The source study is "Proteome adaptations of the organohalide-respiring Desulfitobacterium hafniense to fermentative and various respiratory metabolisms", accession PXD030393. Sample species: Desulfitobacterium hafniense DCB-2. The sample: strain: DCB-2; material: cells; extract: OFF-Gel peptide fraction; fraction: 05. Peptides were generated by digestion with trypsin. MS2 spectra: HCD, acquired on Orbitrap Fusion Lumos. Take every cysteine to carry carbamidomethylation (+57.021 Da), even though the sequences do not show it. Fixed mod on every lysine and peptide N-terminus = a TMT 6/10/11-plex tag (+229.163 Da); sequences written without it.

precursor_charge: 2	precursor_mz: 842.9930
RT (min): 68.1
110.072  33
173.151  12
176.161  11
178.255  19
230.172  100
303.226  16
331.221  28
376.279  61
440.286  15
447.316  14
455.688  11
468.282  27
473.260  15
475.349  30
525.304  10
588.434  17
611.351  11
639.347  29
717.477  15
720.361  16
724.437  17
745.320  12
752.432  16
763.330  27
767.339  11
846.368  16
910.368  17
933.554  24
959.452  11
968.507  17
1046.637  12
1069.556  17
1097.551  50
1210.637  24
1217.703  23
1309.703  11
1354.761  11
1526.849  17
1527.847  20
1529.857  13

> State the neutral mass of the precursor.
The m/z less the proton mass (1.00728), all multiplied by 2, is 1683.971 Da.

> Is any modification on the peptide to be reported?
None.

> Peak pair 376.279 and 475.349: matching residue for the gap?
Measured gap 99.070 versus residue mass 99.068: a match to valine (V).

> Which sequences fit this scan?
1. THGNLSEEIVK: 0.99

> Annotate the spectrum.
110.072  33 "immonium H"
173.151  12 "?"
176.161  11 "?"
178.255  19 "?"
230.172  100 "whole tag"
303.226  16 "a1"
331.221  28 "b1"
376.279  61 "y1"
440.286  15 "a2"
447.316  14 "?"
455.688  11 "?"
468.282  27 "b2"
473.260  15 "?"
475.349  30 "y2"
525.304  10 "b3"
588.434  17 "y3"
611.351  11 "a4"
639.347  29 "b4"
717.477  15 "y4"
720.361  16 "?"
724.437  17 "a5"
745.320  12 "?"
752.432  16 "b5"
763.330  27 "?"
767.339  11 "?"
846.368  16 "?"
910.368  17 "?"
933.554  24 "y6"
959.452  11 "?"
968.507  17 "b7"
1046.637  12 "y7"
1069.556  17 "a8"
1097.551  50 "b8"
1210.637  24 "b9"
1217.703  23 "y9"
1309.703  11 "b10"
1354.761  11 "y10"
1526.849  17 "?"
1527.847  20 "?"
1529.857  13 "?"

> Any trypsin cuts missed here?
No, none.

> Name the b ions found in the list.
b1, b2, b3, b4, b5, b7, b8, b9 and b10.

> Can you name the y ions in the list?
y1, y2, y3, y4, y6, y7, y9 and y10.

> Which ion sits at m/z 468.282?
The peak at m/z 468.282 is the ion b2, which here means the first 2 residues (TH), charge 1+.